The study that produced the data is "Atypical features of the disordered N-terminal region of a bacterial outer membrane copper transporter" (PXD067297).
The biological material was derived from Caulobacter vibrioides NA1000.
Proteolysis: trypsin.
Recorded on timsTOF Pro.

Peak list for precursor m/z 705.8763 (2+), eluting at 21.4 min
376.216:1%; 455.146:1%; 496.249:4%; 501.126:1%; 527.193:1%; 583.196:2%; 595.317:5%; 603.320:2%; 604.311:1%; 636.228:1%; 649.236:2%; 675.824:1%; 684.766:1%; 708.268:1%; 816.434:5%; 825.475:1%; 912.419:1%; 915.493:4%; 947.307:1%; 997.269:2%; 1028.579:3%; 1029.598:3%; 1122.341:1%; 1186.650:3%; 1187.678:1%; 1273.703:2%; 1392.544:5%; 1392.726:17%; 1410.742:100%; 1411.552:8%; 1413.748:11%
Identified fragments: 496.249 = b(5)+; 595.317 = b(6)+; 603.320 = y(6)+; 816.434 = y(8)+; 915.493 = y(9)+; 1028.579 = y(10)+; 1186.650 = y(12)+; 1410.742 = p+
Hits:
1. HSSALVNVNGSIGR (90%)
Formula: C58H99N21O20; Monoisotopic mass: 1409.7375 Da; Cleavages seen: 5 of 13; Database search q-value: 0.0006; Organism: Caulobacter vibrioides